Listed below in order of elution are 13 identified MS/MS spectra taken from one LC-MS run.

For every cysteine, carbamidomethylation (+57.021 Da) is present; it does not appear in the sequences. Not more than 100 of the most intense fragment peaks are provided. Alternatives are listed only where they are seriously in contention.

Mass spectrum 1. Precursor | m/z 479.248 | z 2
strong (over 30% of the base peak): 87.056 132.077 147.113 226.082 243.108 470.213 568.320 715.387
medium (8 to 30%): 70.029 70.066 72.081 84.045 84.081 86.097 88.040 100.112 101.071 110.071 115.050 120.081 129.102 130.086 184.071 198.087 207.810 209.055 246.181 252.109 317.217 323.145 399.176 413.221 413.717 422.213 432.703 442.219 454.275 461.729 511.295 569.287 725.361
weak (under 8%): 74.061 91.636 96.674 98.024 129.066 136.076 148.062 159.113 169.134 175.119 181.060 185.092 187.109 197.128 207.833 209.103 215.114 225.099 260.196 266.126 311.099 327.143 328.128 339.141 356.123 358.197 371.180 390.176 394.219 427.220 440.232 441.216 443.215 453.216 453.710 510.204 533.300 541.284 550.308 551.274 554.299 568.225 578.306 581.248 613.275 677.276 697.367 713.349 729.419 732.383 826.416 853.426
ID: NQFGGHAVK (very high, 99%)
Monoisotopic mass: 956.4828 Da; Source protein: 6-phosphogluconate dehydrogenase-like protein (RAM_00015, A0A9R0NQ06); Order not shown by the fragments: N1-Q2
Interpreted peaks:
y(1)+: 147.11
y(2)+: 246.18
y(3)+: 317.22
y(4)+: 454.28
y(5)+: 511.30
y(6)+: 568.32
y(7)+: 715.39
y(7)++: 358.20
b(2)+: 243.11
b(3)+: 390.18
y(1)-H2O+: 129.10
y(1)-NH3+: 130.09
y(8)-NH3+: 826.42
y(8)-NH3++: 413.72
b(2)-H2O+: 225.10
b(2)-NH3+: 226.08
a(1)+: 87.06
a(2)+: 215.11
int GG: 115.05
int HA: 209.10
int GGH: 252.11
int GHA: 266.13
int GGHA: 323.15
int FGGH: 399.18
Imm-V: 72.08
Imm-Q-NH3: 84.05
Imm-K-NH3: 84.08
Imm-Q: 101.07
Imm-H: 110.07
Imm-F: 120.08

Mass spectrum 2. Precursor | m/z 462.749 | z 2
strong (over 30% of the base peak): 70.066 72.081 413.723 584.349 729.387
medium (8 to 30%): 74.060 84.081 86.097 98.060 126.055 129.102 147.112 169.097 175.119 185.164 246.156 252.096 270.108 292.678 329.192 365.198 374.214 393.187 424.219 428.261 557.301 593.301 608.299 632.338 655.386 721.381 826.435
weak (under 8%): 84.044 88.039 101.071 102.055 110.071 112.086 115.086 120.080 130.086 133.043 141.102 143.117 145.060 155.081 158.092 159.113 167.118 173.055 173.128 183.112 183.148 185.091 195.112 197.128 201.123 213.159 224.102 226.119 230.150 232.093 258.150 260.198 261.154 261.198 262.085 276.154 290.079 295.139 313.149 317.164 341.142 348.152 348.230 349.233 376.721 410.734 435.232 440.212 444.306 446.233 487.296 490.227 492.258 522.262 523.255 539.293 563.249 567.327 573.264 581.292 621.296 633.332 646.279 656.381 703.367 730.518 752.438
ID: DGPAPIAQR (very high, 99%)
Monoisotopic mass: 923.4825 Da; Source protein: 3-hydroxybutyryl-CoA dehydrogenase (RAM_45845, A0A9R0UDZ0); Order not shown by the fragments: D1-G2, A7-Q8
Interpreted peaks:
y(1)+: 175.12
y(3)+: 374.21
y(4)+: 487.30
y(5)+: 584.35
y(5)++: 292.68
y(6)+: 655.39
y(7)+: 752.44
y(7)++: 376.72
b(2)+: 173.06
b(3)+: 270.11
b(4)+: 341.14
y(1)-NH3+: 158.09
y(5)-NH3+: 567.33
b(3)-H2O+: 252.10
a(1)+: 88.04
a(2)+: 145.06
a(4)+: 313.15
int GPA: 226.12
Imm-P: 70.07
Imm-Q-NH3: 84.04
Imm-L/I: 86.10
Imm-Q: 101.07
Imm-R-NH3: 112.09

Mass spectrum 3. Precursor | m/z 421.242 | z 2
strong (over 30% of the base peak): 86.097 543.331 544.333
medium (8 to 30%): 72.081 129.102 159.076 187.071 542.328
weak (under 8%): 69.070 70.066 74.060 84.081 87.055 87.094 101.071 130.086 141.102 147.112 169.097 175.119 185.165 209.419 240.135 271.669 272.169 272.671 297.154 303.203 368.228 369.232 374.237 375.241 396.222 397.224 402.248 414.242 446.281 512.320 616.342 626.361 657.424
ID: DAIPAAGVK (very high, 99%)
Monoisotopic mass: 840.4705 Da; Source protein: Large ribosomal subunit protein uL14 (rplN, A0A9R0U635); Order not shown by the fragments: D1-A2, P4-A5, G7-V8
Interpreted peaks:
y(1)+: 147.11
y(3)+: 303.20
y(4)+: 374.24
y(6)+: 542.33
y(6)++: 271.67
b(2)+: 187.07
y(1)-H2O+: 129.10
y(1)-NH3+: 130.09
a(2)+: 159.08
int PA-CO: 141.10
int PA: 169.10
int PAA: 240.14
int PAAG: 297.15
int PAAGV: 396.22
Imm-P: 70.07
Imm-V: 72.08
Imm-K-NH3: 84.08
Imm-L/I: 86.10

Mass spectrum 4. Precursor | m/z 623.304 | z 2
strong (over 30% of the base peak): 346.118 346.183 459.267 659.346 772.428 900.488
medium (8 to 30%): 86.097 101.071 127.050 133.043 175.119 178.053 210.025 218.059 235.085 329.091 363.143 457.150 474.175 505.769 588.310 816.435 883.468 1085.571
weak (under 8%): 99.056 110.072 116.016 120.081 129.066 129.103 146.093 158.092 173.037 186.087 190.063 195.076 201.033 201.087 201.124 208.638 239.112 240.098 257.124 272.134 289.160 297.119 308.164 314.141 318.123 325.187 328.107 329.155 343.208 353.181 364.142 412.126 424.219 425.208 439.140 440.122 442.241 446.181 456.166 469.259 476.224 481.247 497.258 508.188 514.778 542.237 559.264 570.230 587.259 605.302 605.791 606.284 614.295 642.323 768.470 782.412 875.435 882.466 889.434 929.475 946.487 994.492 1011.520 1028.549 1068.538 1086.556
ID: CGQQIAEIGNR (very high, 99%)
Monoisotopic mass: 1244.5932 Da; Source protein: Metalloendopeptidase-like membrane protein (RAM_04085, A0A9R0U676); Order not shown by the fragments: none
Interpreted peaks:
y(1)+: 175.12
y(2)+: 289.16
y(3)+: 346.18
y(4)+: 459.27
y(5)+: 588.31
y(6)+: 659.35
y(7)+: 772.43
y(8)+: 900.49
y(9)+: 1028.55
y(9)++: 514.78
y(10)+: 1085.57
b(2)+: 218.06
b(3)+: 346.12
b(4)+: 474.18
b(5)+: 587.26
y(1)-NH3+: 158.09
y(2)-NH3+: 272.13
y(3)-NH3+: 329.16
y(4)-NH3+: 442.24
y(6)-NH3+: 642.32
y(8)-NH3+: 883.47
y(9)-NH3+: 1011.52
y(9)-H2O++: 505.77
y(10)-NH3+: 1068.54
b(3)-H2O+: 328.11
b(3)-NH3+: 329.09
b(4)-H2O+: 456.17
b(4)-NH3+: 457.15
b(5)-NH3+: 570.23
a(1)+: 133.04
a(2)+: 190.06
a(3)+: 318.12
a(4)+: 446.18
a(5)+: 559.26
precursor-H2O++: 614.30
int GQ: 186.09
int AE: 201.09
int QQ: 257.12
Imm-L/I: 86.10
Imm-Q: 101.07

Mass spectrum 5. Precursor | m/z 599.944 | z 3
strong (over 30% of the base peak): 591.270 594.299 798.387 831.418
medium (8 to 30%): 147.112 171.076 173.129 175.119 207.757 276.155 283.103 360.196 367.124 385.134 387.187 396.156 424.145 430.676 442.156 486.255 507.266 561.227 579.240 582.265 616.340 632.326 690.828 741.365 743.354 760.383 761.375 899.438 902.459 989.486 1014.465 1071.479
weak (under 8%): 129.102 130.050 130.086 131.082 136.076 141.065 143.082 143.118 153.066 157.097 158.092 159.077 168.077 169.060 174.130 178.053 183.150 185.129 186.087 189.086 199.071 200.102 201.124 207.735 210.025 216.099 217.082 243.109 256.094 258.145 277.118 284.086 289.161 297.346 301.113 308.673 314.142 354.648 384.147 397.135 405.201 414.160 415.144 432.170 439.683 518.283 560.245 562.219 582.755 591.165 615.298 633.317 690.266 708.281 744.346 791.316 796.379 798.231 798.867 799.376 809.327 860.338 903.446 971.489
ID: QSSEFETSAAQNLEEK (very high, 99%)
Monoisotopic mass: 1796.8065 Da; Source protein: UDP-galactopyranose mutase (RAM_01135, A0A9R0NQG3); Order not shown by the fragments: Q1-S2, S3-E4
Interpreted peaks:
y(1)+: 147.11
y(2)+: 276.16
y(3)+: 405.20
y(4)+: 518.28
y(5)+: 632.33
y(6)+: 760.38
y(7)+: 831.42
y(8)+: 902.46
y(9)+: 989.49
b(2)+: 216.10
b(4)+: 432.17
b(5)+: 579.24
b(6)+: 708.28
b(7)+: 809.33
y(1)-H2O+: 129.10
y(1)-NH3+: 130.09
y(2)-H2O+: 258.15
y(3)-H2O+: 387.19
y(5)-NH3+: 615.30
y(6)-NH3+: 743.35
y(9)-H2O+: 971.49
b(2)-NH3+: 199.07
b(4)-H2O+: 414.16
b(4)-NH3+: 415.14
b(5)-H2O+: 561.23
b(5)-NH3+: 562.22
b(6)-H2O+: 690.27
b(7)-H2O+: 791.32

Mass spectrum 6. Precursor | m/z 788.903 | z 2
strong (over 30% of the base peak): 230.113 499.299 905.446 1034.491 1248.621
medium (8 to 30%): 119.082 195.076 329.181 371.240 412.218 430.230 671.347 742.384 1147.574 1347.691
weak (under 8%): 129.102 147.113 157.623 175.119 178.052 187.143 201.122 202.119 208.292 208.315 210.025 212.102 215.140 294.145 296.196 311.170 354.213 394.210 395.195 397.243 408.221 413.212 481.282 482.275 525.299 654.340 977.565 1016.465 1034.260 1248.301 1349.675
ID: TQVTIEYAGDQPVR (very high, 99%)
Monoisotopic mass: 1575.7893 Da; Source protein: S-adenosylmethionine synthase (metK, A0A9R0NVA1); Order not shown by the fragments: T1-Q2, G9-D10, P12-V13
Interpreted peaks:
y(1)+: 175.12
y(3)+: 371.24
y(4)+: 499.30
y(6)+: 671.35
y(7)+: 742.38
y(8)+: 905.45
y(9)+: 1034.49
y(10)+: 1147.57
y(11)+: 1248.62
y(12)+: 1347.69
b(2)+: 230.11
b(3)+: 329.18
b(4)+: 430.23
y(3)-NH3+: 354.21
y(4)-NH3+: 482.28
b(2)-H2O+: 212.10
b(3)-H2O+: 311.17
b(4)-H2O+: 412.22
b(5)-H2O+: 525.30
b(6)-H2O+: 654.34
a(2)+: 202.12
int TI-CO: 187.14
int VT: 201.12
int TI: 215.14

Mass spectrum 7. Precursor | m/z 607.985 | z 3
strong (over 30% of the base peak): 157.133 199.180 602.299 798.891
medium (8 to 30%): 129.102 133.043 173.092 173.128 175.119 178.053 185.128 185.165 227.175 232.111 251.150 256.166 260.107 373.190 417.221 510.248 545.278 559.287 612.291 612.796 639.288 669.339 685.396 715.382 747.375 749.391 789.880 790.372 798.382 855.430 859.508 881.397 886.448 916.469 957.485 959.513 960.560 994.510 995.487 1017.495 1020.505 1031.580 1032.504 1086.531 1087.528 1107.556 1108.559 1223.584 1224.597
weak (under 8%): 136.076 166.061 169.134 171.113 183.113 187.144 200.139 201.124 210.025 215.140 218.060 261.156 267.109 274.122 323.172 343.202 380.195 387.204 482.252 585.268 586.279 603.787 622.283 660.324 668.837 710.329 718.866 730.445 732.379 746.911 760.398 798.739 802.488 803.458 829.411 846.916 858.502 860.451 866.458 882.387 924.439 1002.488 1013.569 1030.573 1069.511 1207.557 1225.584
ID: LLCVIHEAGNIGQNQR (very high, 99%)
Monoisotopic mass: 1820.9316 Da; Source protein: Sugar ABC transporter periplasmic protein (RAM_09575, A0A9R0NTQ2); Order not shown by the fragments: G9-N10, N14-Q15
Interpreted peaks:
y(1)+: 175.12
y(3)+: 417.22
y(4)+: 545.28
y(5)+: 602.30
y(6)+: 715.38
y(8)+: 886.45
y(9)+: 957.49
y(10)+: 1086.53
y(11)+: 1223.58
y(11)++: 612.29
y(12)++: 668.84
y(14)++: 798.38
b(2)+: 227.18
b(3)+: 387.20
b(10)+: 1107.56
y(5)-NH3+: 585.27
y(10)-NH3+: 1069.51
y(11)-NH3++: 603.79
y(12)-NH3++: 660.32
y(14)-NH3++: 789.88
a(2)+: 199.18
int LCV: 373.19
int IHE: 380.20
int CVIH: 510.25
Imm-C(cam): 133.04
y(11)++ M+1: 612.80
y(10)+ M+1: 1087.53
y(11)+ M+1: 1224.60

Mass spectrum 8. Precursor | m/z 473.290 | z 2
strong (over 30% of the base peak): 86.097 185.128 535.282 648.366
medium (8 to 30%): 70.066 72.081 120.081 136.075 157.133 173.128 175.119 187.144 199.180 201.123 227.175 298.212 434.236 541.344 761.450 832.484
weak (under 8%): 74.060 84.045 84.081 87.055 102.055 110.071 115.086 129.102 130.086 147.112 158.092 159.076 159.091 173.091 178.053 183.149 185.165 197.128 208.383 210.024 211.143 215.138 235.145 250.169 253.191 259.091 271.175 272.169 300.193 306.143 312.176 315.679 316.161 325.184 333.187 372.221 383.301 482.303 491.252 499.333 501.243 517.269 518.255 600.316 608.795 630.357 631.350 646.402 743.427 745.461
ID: LALLTTTGR (very high, 99%)
Monoisotopic mass: 944.5655 Da; Source protein: Nitroreductase family deazaflavin-dependent oxidoreductase (RAM_30420, A0A9R0UB13); Order not shown by the fragments: T7-G8
Interpreted peaks:
y(1)+: 175.12
y(3)+: 333.19
y(4)+: 434.24
y(5)+: 535.28
y(6)+: 648.37
y(7)+: 761.45
y(8)+: 832.48
b(2)+: 185.13
b(3)+: 298.21
y(1)-NH3+: 158.09
y(3)-NH3+: 316.16
y(5)-H2O+: 517.27
y(5)-NH3+: 518.26
y(6)-H2O+: 630.36
y(6)-H2O++: 315.68
y(7)-H2O++: 372.22
a(2)+: 157.13
int TG: 159.08
int LT-CO: 187.14
int LT-H2O: 197.13
int LL-CO: 199.18
int LT: 215.14
int LL: 227.18
Imm-T: 74.06
Imm-L/I: 86.10

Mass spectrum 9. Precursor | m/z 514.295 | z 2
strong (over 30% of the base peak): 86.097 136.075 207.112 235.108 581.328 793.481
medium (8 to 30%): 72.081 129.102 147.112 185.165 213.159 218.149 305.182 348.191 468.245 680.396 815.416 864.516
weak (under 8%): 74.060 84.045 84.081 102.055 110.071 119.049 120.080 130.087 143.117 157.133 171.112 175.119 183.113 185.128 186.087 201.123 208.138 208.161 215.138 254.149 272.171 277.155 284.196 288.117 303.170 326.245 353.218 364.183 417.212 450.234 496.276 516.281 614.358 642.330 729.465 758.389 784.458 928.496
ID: YALVIYSAK (very high, 99%)
Monoisotopic mass: 1026.5750 Da; Source protein: DNA-directed RNA polymerase subunit omega (rpoZ, A0A9R0NVG1); Order not shown by the fragments: none
Interpreted peaks:
y(1)+: 147.11
y(2)+: 218.15
y(3)+: 305.18
y(4)+: 468.25
y(5)+: 581.33
y(6)+: 680.40
y(7)+: 793.48
y(8)+: 864.52
b(2)+: 235.11
b(3)+: 348.19
y(1)-H2O+: 129.10
y(1)-NH3+: 130.09
y(2)-NH3+: 201.12
y(4)-H2O+: 450.23
a(2)+: 207.11
int AL-CO: 157.13
int AL: 185.13
int LV-CO: 185.17
int LV: 213.16
int IY: 277.16
int ALV: 284.20
int LVI: 326.25
int IYS: 364.18
Imm-V: 72.08
Imm-K-NH3: 84.08
Imm-L/I: 86.10
Imm-Y: 136.08

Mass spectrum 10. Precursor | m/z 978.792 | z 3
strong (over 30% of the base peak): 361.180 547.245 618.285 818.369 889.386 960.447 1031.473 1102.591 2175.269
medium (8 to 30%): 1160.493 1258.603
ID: GIRPLFDDDEVSVETTEAAAEAAGEGER (high, 90%)
Monoisotopic mass: 2933.3527 Da; Source protein: Acetolactate synthase (RAM_08560, A0A9R0NT73); Order not shown by the fragments: G1-E17, E21-A22, G24-E25, G26-R28
Interpreted peaks:
y(3)+: 361.18
y(5)+: 547.25
y(6)+: 618.29
y(8)+: 818.37
y(9)+: 889.39
y(10)+: 960.45
y(11)+: 1031.47

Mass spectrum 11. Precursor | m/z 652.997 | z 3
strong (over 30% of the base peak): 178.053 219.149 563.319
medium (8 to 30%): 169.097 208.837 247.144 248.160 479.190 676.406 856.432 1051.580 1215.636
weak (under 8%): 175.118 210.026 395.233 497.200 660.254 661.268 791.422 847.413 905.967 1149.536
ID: FVETEHYFLDLPAFTK (high, 90%)
Monoisotopic mass: 1955.9669 Da; Source protein: Methionine--tRNA ligase (metG, A0A9R0P668); Order not shown by the fragments: F1-V2, E3-Y7, F8-L9, P12-A13, T15-K16
Interpreted peaks:
y(2)+: 248.16
y(3)+: 395.23
y(5)+: 563.32
y(6)+: 676.41
y(7)+: 791.42
y(9)+: 1051.58
b(2)+: 247.14
y(14)-NH3++: 847.41
a(2)+: 219.15
int PA: 169.10
int ETEH: 497.20

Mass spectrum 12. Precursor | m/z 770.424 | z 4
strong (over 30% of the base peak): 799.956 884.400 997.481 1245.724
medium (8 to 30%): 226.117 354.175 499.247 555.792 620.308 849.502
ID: RPSDEDLALLEAAVPQQPLHVAVVLAGNR (high, 90%)
Monoisotopic mass: 3077.6622 Da; Source protein: Phenylalanine--tRNA ligase beta subunit (pheT, A0A9R0UB49); Order not shown by the fragments: R1-A8, P15-Q17, P18-R29
Interpreted peaks:
y(12)+: 1245.72
y(15)++: 799.96
y(16)++: 849.50
b(8)+: 884.40
b(9)+: 997.48
b(9)++: 499.25
b(10)++: 555.79
b(11)++: 620.31
int PQ: 226.12
int PQQ: 354.18

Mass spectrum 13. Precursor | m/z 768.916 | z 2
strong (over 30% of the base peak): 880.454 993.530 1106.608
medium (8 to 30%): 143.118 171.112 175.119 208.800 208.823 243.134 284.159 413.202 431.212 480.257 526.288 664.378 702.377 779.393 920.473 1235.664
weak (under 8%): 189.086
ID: TSIELLTDALAAYR (very high, 99%)
Monoisotopic mass: 1535.8195 Da; Source protein: Methyltransferase domain-containing protein (RAM_47910, A0A9R0PDF1); Order not shown by the fragments: T1-S2, A9-L10, A11-Y13
Interpreted peaks:
y(1)+: 175.12
y(4)+: 480.26
y(6)+: 664.38
y(7)+: 779.39
y(8)+: 880.45
y(9)+: 993.53
y(10)+: 1106.61
y(11)+: 1235.66
b(2)+: 189.09
b(4)+: 431.21
b(3)-H2O+: 284.16
b(4)-H2O+: 413.20
b(5)-H2O+: 526.29
int IE: 243.13

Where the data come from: The analysed material came from Amycolatopsis mediterranei S699. Peptides were produced with trypsin as the protease. Data were collected on Q Exactive.